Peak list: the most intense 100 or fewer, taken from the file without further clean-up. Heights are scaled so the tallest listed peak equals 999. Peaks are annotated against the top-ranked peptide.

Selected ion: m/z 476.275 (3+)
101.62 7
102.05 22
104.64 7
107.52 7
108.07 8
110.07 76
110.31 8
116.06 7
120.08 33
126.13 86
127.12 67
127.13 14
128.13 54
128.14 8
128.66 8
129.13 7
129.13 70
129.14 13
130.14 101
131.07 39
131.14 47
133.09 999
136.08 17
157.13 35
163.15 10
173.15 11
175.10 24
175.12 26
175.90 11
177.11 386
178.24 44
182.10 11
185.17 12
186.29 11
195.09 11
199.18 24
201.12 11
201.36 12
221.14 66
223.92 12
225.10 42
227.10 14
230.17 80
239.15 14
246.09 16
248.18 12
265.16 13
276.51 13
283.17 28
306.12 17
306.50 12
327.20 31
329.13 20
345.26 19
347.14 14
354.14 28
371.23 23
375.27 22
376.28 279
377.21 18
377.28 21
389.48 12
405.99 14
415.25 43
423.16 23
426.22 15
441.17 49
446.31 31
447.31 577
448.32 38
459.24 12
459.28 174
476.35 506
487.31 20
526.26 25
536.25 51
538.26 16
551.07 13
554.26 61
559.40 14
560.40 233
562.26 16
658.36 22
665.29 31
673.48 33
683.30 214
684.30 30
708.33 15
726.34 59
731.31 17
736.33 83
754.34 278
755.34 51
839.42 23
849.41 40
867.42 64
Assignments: 102.05 (imm(E)), 110.07 (imm(H)), 126.13 (reporter ion), 127.12 (reporter ion), 127.13 (reporter ion), 128.13 (reporter ion), 128.14 (reporter ion), 129.13 (reporter ion), 129.13 (reporter ion), 129.14 (reporter ion), 130.14 (reporter ion), 131.14 (reporter ion), 201.12 (int(SL)), 225.10 (b2), 230.17 (whole tag), 354.14 (b3), 376.28 (y1), 377.28 (y1 iso1), 423.16 (b4-18), 441.17 (b4), 447.31 (y2), 448.32 (y2 iso1), 526.26 (a5), 536.25 (b5-18), 554.26 (b5), 560.40 (y3), 665.29 (b6-18), 673.48 (y4), 683.30 (b6), 684.30 (b6 iso1), 726.34 (a7), 736.33 (b7-18), 754.34 (b7), 755.34 (b7 iso1), 839.42 (a8), 849.41 (b8-18), 867.42 (b8)
Candidate: HSESLEALLAK(+229.16) (99%)
Calculated mass: 1425.8030 Da; Intensity explained: 49%; Backbone bonds with an ion: 9 of 10; Protein match: Cytoskeleton associated protein 4 (CKAP4, A0ABI7ZVG0); Location: 414-424; Residues the ladder does not order: H1-S2

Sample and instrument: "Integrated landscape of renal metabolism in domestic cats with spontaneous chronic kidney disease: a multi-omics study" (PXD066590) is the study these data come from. The sample material stems from Felis catus. The sample: material: kidney medulla. The peptides come from proteins digested with trypsin. Which instrument? Orbitrap Fusion Lumos.